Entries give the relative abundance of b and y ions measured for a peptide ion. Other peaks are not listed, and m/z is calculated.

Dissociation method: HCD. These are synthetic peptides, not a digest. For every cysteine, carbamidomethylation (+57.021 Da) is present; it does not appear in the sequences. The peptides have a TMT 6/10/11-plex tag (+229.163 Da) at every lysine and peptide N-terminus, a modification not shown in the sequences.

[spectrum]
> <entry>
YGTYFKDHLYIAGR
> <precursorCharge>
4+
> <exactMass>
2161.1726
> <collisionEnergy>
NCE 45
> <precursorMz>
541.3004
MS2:
> (175.119 | 29) "y1+"
> (232.140 | 7) "y2+"
> (303.178 | 28) "y3+"
> (393.234 | 14) "b1+"
> (416.262 | 39) "y4+"
> (450.255 | 19) "b2+"
> (490.931 | 5) "b8+++"
> (551.303 | 42) "b3+"
> (579.325 | 71) "y5+"
> (609.850 | 21) "b6++"
> (667.363 | 100) "b7++"
> (692.409 | 23) "y6+"
> (714.366 | 21) "b4+"
> (735.893 | 6) "b8++"
> (829.468 | 6) "y7+"
> (861.434 | 4) "b5+"
> (944.495 | 1) "y8+"

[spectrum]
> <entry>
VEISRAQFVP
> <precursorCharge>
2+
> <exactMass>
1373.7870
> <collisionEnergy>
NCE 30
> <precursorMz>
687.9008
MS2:
> (116.071 | 9) "y1+"
> (215.139 | 3) "y2+"
> (329.239 | 9) "b1+"
> (407.753 | 3) "b5++"
> (443.271 | 2) "b6++"
> (458.281 | 5) "b2+"
> (507.301 | 4) "b7++"
> (571.365 | 2) "b3+"
> (580.835 | 26) "b8++"
> (630.369 | 100) "b9++"
> (658.397 | 1) "b4+"
> (804.436 | 2) "y7+"
> (917.520 | 4) "y8+"
> (1046.563 | 6) "y9+"
> (1160.662 | 2) "b8+"
> (1259.731 | 4) "b9+"

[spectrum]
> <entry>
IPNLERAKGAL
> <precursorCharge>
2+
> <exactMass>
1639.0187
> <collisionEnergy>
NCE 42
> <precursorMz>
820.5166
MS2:
> (343.254 | 97) "b1+"
> (422.782 | 5) "y6++"
> (440.307 | 3) "b2+"
> (554.350 | 11) "b3+"
> (617.418 | 16) "y4+"
> (649.393 | 28) "y10++"
> (667.434 | 3) "b4+"
> (688.456 | 18) "y5+"
> (690.940 | 2) "b8++"
> (754.969 | 3) "b10++"
> (796.477 | 8) "b5+"
> (844.557 | 13) "y6+"
> (952.578 | 3) "b6+"
> (973.599 | 4) "y7+"
> (1086.683 | 3) "y8+"
> (1200.726 | 3) "y9+"
> (1297.779 | 100) "y10+"

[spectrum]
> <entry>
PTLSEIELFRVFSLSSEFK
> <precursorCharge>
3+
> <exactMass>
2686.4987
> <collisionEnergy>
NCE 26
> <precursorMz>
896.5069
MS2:
> (376.276 | 100) "y1+"
> (428.271 | 17) "b2+"
> (523.344 | 50) "y2+"
> (541.355 | 17) "b3+"
> (708.408 | 33) "b10++"
> (739.419 | 17) "y4+"
> (757.429 | 17) "b5+"
> (826.451 | 50) "y5+"
> (844.982 | 50) "y12++"
> (870.513 | 17) "b6+"
> (931.535 | 17) "b14++"
> (939.535 | 17) "y6+"
> (966.046 | 33) "y14++"
> (999.556 | 67) "b7+"
> (1026.567 | 33) "y7+"
> (1074.083 | 50) "y16++"
> (1083.088 | 50) "b17++"
> (1112.640 | 17) "b8+"
> (1130.625 | 17) "y17++"
> (1156.622 | 17) "b18++"

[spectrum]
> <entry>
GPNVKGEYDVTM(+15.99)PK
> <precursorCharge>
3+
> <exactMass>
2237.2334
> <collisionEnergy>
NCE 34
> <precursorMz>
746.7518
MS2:
> (237.168 | 2) "y2++"
> (287.192 | 11) "b1+"
> (376.276 | 7) "y1+"
> (473.328 | 52) "y2+"
> (477.810 | 13) "b5++"
> (498.287 | 4) "b3+"
> (506.321 | 5) "b6++"
> (570.843 | 23) "b7++"
> (597.356 | 4) "b4+"
> (620.364 | 4) "y3+"
> (652.374 | 9) "b8++"
> (709.888 | 100) "b9++"
> (721.412 | 5) "y4+"
> (759.422 | 21) "b10++"
> (809.946 | 17) "b11++"
> (820.480 | 6) "y5+"
> (883.463 | 4) "b12++"
> (935.507 | 2) "y6+"
> (976.532 | 1) "y13++"
> (1418.768 | 1) "b9+"

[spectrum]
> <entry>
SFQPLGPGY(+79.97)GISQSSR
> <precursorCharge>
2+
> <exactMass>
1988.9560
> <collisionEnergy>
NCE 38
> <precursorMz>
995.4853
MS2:
> (175.119 | 14) "y1+"
> (262.151 | 7) "y2+"
> (317.202 | 40) "b1+"
> (349.183 | 10) "y3+"
> (464.271 | 49) "b2+"
> (477.242 | 6) "y4+"
> (566.245 | 4) "y10++"
> (592.329 | 100) "b3+"
> (594.756 | 2) "y11++"
> (677.358 | 2) "y6+"
> (689.382 | 7) "b4+"
> (699.824 | 2) "y13++"
> (734.379 | 6) "y7+"
> (802.466 | 20) "b5+"
> (859.488 | 15) "b6+"
> (1013.562 | 2) "b8+"
> (1034.430 | 4) "y9+"
> (1131.483 | 11) "y10+"
> (1188.505 | 14) "y11+"
> (1256.591 | 1) "b9+"
> (1398.641 | 22) "y13+"
> (1426.697 | 1) "b11+"
> (1673.768 | 2) "y15+"

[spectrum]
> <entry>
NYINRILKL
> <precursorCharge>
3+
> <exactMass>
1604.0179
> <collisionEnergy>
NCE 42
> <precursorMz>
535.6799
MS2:
> (132.102 | 4) "y1+"
> (344.213 | 59) "b1+"
> (436.318 | 6) "y5++"
> (445.756 | 31) "b5++"
> (489.360 | 77) "y2+"
> (493.340 | 5) "y6++"
> (507.276 | 100) "b2+"
> (549.882 | 6) "y7++"
> (558.840 | 6) "b7++"
> (602.444 | 61) "y3+"
> (620.361 | 37) "b3+"
> (631.413 | 10) "y8++"
> (734.403 | 15) "b4+"
> (1116.673 | 4) "b7+"

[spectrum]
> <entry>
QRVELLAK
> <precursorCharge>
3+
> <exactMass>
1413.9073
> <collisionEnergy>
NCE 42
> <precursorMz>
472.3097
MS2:
> (257.669 | 28) "b2++"
> (358.229 | 30) "b1+"
> (371.724 | 50) "b4++"
> (376.276 | 52) "y1+"
> (428.266 | 12) "b5++"
> (447.313 | 100) "y2+"
> (484.808 | 22) "b6++"
> (514.330 | 6) "b2+"
> (520.327 | 11) "b7++"
> (560.397 | 47) "y3+"
> (673.481 | 17) "y4+"
> (742.441 | 11) "b4+"
> (802.524 | 11) "y5+"
> (855.525 | 11) "b5+"
> (901.592 | 7) "y6+"
> (968.609 | 10) "b6+"
> (1039.646 | 7) "b7+"

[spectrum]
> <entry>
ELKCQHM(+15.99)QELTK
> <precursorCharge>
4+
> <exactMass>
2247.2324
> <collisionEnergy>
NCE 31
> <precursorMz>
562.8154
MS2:
> (376.276 | 29) "y1+"
> (418.906 | 43) "b6+++"
> (467.918 | 43) "b7+++"
> (477.323 | 100) "y2+"
> (510.604 | 43) "b8+++"
> (553.618 | 100) "b9+++"
> (559.326 | 57) "b5++"
> (590.407 | 86) "y3+"
> (591.313 | 29) "b10+++"
> (627.855 | 86) "b6++"
> (719.450 | 43) "y4+"
> (847.509 | 43) "y5+"

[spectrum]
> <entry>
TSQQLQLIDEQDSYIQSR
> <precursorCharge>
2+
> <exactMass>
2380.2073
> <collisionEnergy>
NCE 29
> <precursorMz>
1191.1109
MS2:
> (175.119 | 14) "y1+"
> (262.151 | 9) "y2+"
> (331.218 | 19) "b1+"
> (390.210 | 15) "y3+"
> (418.250 | 15) "b2+"
> (503.294 | 9) "y4+"
> (546.308 | 25) "b3+"
> (666.357 | 8) "y5+"
> (674.367 | 47) "b4+"
> (753.389 | 100) "y6+"
> (787.451 | 44) "b5+"
> (868.416 | 11) "y7+"
> (915.510 | 57) "b6+"
> (996.474 | 22) "y8+"
> (1028.594 | 45) "b7+"
> (1125.517 | 79) "y9+"
> (1141.678 | 44) "b8+"
> (1240.544 | 46) "y10+"
> (1256.705 | 59) "b9+"
> (1353.628 | 28) "y11+"
> (1385.747 | 14) "b10+"
> (1466.712 | 26) "y12+"
> (1513.806 | 4) "b11+"
> (1594.771 | 19) "y13+"
> (1628.833 | 29) "b12+"
> (1707.855 | 15) "y14+"
> (1715.865 | 3) "b13+"
> (1835.913 | 7) "y15+"
> (1878.928 | 4) "b14+"
> (1963.972 | 3) "y16+"

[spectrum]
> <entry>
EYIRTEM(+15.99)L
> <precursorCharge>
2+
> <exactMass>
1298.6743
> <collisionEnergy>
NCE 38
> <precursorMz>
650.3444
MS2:
> (132.102 | 13) "y1+"
> (279.137 | 13) "y2+"
> (359.213 | 51) "b1+"
> (396.234 | 41) "b4++"
> (446.758 | 11) "b5++"
> (511.279 | 100) "b6++"
> (522.276 | 49) "b2+"
> (584.797 | 24) "b7++"
> (635.360 | 56) "b3+"
> (665.329 | 4) "y5+"
> (778.413 | 5) "y6+"
> (941.476 | 7) "y7+"
> (1021.552 | 3) "b6+"

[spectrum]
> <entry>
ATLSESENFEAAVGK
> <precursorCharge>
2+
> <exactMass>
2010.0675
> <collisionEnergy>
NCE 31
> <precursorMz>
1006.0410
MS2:
> (301.207 | 33) "b1+"
> (376.276 | 27) "y1+"
> (402.255 | 33) "b2+"
> (433.297 | 100) "y2+"
> (515.339 | 40) "b3+"
> (532.366 | 47) "y3+"
> (602.371 | 23) "b4+"
> (603.403 | 40) "y4+"
> (674.440 | 50) "y5+"
> (731.414 | 47) "b5+"
> (803.482 | 23) "y6+"
> (818.446 | 20) "b6+"
> (947.488 | 30) "b7+"
> (950.551 | 20) "y7+"
> (1061.531 | 33) "b8+"
> (1064.594 | 30) "y8+"
> (1193.636 | 13) "y9+"
> (1208.600 | 23) "b9+"
> (1280.668 | 37) "y10+"
> (1337.642 | 37) "b10+"
> (1408.679 | 23) "b11+"
> (1409.711 | 23) "y11+"
> (1479.716 | 37) "b12+"
> (1496.743 | 37) "y12+"
> (1578.785 | 43) "b13+"
> (1609.827 | 13) "y13+"
> (1635.806 | 10) "b14+"
> (1710.875 | 17) "y14+"

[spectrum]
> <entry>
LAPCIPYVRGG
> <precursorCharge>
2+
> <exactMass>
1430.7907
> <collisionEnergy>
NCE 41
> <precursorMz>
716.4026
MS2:
> (289.162 | 11) "y3+"
> (343.254 | 100) "b1+"
> (388.230 | 5) "y4+"
> (414.291 | 78) "b2+"
> (511.344 | 4) "b3+"
> (648.346 | 49) "y6+"
> (671.375 | 62) "b4+"
> (761.430 | 11) "y7+"
> (784.459 | 46) "b5+"
> (921.461 | 12) "y8+"
> (1018.514 | 83) "y9+"
> (1089.551 | 51) "y10+"
> (1143.643 | 5) "b8+"